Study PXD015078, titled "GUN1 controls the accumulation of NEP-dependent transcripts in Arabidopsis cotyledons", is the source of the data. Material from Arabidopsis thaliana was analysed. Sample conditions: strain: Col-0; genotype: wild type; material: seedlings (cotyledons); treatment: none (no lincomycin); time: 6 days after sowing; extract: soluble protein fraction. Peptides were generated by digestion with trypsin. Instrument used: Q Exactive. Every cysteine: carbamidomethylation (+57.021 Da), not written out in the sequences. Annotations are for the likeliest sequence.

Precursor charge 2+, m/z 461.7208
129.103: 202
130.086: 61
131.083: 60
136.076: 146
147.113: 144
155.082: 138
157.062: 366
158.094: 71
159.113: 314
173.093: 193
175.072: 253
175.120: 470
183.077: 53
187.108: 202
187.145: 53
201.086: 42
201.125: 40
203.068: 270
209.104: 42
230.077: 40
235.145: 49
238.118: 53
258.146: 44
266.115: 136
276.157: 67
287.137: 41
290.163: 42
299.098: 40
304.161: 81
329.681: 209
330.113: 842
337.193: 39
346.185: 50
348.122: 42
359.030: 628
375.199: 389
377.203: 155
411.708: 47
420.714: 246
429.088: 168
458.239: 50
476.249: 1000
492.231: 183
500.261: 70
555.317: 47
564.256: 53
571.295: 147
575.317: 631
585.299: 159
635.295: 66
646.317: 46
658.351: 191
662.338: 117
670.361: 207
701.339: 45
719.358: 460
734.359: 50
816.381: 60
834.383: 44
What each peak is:
158.094  y1-NH3
173.093  a2
175.120  y1
183.077  b2-H2O
201.086  b2
287.137  y2-NH3
304.161  y2
330.113  b3-H2O
348.122  b3
375.199  y3
458.239  y4-H2O
476.249  y4
575.317  y5
658.351  y6-CH4SO
Ranked matches:
1. EAM[Oxidation]VTAER: near certain
Mods: oxidation on M3
Formula: C36H63N11O15S
Precursor mass error: +4.8 ppm
Explained intensity: 40%
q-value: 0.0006
Precursor neutral mass: 921.427 Da